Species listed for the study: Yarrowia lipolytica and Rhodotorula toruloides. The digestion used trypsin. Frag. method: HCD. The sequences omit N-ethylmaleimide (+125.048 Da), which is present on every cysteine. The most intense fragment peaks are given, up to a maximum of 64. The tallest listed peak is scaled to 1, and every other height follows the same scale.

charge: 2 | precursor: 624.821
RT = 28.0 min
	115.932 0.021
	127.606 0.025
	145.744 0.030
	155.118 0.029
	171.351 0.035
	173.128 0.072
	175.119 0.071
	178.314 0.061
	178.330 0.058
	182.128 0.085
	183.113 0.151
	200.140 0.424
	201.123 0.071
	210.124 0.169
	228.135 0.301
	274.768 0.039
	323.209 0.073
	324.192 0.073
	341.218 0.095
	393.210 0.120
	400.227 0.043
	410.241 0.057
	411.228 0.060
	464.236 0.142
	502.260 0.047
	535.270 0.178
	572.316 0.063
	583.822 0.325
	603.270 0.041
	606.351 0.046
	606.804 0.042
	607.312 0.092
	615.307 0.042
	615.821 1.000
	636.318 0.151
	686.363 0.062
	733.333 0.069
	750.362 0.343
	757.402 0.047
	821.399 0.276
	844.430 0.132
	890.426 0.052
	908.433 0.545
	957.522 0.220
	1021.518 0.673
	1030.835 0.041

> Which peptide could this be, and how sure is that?
QVLSANTAAM[Oxidation]AR, probability 99%

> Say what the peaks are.
175.119 y1; 464.236 y4; 535.270 y5; 636.318 y6; 750.362 y7; 821.399 y8; 908.433 y9; 1021.518 y10; 228.135 b2; 341.218 b3; 572.316 y6-CH4SO; 686.363 y7-CH4SO; 733.333 y7-NH3; 757.402 y8-CH4SO; 844.430 y9-CH4SO; 890.426 y9-H2O; 957.522 y10-CH4SO; 502.260 y10-H2O(2+); 210.124 b2-H2O; 323.209 b3-H2O; 324.192 b3-NH3; 410.241 b4-H2O; 411.228 b4-NH3; 200.140 a2; 615.821 precursor-H2O(2+); 173.128 internal-LS-CO; 183.113 internal-LS-H2O; 201.123 internal-LS

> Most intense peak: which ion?
The peak at m/z 615.821 comes from precursor-H2O(2+), that is, the whole peptide after loss of water.